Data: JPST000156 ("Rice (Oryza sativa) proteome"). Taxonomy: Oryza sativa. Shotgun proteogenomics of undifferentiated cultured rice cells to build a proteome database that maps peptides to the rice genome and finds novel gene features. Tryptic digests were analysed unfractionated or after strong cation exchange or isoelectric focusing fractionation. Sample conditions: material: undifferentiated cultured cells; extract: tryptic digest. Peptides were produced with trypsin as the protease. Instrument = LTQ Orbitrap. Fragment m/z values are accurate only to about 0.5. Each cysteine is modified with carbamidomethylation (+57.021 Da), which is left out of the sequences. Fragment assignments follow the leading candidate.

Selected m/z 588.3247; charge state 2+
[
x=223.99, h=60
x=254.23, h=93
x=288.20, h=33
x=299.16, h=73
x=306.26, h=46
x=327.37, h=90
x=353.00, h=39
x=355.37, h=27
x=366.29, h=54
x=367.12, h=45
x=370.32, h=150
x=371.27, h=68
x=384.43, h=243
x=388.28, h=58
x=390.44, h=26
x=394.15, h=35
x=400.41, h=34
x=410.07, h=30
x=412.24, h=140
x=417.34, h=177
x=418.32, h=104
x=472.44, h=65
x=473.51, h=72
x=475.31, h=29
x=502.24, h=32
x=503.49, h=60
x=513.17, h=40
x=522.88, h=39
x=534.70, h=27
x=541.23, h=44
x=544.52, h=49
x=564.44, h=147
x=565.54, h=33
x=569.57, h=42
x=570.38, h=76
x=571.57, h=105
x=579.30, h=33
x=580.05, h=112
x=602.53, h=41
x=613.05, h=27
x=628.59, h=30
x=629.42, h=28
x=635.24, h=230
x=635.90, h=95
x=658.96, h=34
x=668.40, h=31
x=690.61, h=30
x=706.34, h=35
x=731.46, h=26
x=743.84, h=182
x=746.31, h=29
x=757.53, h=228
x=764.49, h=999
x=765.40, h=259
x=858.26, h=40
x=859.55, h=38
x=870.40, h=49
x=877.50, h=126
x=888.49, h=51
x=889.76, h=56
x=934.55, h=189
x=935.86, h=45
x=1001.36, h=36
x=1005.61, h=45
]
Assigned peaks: 288.20 is y2 | 299.16 is b4 | 412.24 is b5 | 417.34 is y3 | 541.23 is b6 | 564.44 is y4 | 565.54 is y4 isotope | 635.24 is y5 | 764.49 is y6 | 765.40 is y6 isotope | 859.55 is y7-H2O | 870.40 is b9-H2O | 877.50 is y7 | 888.49 is b9 | 934.55 is y8 | 1005.61 is y9
Sequences that fit:
1. IGAGIEAFEIR (confidence 0.99)
Mass error: +0.2 ppm | Share of listed intensity explained: 47% | From protein: Expressed protein (LOC_Os03g08810, Q10QR1) | Observed mass: 1174.635 Da